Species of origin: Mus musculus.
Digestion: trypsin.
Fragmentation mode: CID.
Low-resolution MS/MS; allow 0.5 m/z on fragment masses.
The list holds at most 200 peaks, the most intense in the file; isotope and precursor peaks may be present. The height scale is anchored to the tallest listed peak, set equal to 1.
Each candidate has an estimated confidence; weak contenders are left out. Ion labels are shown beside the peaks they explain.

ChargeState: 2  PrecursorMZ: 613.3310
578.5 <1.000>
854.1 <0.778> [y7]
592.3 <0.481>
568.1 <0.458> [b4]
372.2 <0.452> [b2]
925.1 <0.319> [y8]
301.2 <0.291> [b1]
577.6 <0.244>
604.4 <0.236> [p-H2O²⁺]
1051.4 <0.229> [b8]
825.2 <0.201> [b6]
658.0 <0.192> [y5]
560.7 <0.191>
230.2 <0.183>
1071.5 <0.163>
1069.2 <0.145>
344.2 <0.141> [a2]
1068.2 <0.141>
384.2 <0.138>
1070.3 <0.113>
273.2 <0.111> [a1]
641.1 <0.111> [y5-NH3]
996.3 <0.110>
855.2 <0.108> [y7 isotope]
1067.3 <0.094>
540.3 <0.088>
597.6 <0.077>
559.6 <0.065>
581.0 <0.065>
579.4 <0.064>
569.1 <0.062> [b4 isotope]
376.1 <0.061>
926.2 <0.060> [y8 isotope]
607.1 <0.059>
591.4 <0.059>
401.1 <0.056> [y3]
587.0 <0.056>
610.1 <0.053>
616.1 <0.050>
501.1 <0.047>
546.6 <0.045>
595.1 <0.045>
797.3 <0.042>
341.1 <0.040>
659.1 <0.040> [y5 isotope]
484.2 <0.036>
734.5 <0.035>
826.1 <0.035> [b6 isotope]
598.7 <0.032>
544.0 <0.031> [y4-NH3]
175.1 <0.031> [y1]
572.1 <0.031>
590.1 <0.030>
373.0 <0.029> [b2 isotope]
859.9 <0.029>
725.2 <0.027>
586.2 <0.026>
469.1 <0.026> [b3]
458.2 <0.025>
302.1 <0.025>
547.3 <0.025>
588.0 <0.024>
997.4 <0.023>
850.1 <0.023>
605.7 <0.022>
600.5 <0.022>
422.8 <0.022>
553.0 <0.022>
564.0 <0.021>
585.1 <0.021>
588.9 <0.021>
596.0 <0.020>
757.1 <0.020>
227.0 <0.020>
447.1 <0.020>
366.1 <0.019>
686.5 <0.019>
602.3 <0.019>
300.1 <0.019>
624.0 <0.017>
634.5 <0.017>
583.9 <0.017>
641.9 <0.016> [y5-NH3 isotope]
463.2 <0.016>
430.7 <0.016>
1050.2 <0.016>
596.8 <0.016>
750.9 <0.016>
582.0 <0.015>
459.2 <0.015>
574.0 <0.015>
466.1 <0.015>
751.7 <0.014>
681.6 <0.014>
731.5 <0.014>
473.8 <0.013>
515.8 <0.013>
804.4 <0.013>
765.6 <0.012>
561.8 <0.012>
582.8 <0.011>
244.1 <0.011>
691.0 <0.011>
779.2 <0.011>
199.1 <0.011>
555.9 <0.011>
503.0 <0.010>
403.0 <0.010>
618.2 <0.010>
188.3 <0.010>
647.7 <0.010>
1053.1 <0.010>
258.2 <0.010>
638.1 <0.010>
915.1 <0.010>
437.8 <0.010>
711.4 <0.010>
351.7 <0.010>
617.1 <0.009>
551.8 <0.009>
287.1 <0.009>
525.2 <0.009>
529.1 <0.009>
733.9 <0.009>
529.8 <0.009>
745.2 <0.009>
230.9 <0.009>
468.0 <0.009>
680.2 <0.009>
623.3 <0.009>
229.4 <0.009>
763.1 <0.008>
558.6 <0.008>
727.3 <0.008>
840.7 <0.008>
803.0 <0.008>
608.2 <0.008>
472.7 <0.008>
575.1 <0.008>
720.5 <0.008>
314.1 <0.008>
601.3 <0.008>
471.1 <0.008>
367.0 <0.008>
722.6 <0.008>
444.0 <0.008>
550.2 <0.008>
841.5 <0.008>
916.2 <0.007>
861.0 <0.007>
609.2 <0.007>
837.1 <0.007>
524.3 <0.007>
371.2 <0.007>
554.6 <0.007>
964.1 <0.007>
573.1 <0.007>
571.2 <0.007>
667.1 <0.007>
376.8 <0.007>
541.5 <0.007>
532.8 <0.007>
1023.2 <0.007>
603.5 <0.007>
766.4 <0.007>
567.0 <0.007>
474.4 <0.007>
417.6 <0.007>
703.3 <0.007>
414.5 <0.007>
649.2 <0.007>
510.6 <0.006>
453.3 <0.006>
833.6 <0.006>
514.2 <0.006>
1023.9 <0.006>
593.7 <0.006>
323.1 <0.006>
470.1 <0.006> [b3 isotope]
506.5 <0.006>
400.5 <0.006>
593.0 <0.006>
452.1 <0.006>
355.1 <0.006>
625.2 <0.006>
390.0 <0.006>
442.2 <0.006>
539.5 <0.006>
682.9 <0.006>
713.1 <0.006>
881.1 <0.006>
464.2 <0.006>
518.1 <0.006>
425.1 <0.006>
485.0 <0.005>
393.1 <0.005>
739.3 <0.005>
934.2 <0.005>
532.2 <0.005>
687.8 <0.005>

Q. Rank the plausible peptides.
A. (+229.16)-AAPVPC(+57.02)PER
Conf.: 95%

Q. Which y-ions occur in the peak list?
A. y1, y3, y5, y7 and y8.

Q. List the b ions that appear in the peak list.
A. b1, b2, b3, b4, b6 and b8.

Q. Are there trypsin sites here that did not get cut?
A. Count: 0.

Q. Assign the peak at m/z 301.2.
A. m/z 301.2 corresponds to b1, i.e. the first residue (A), charge 1+.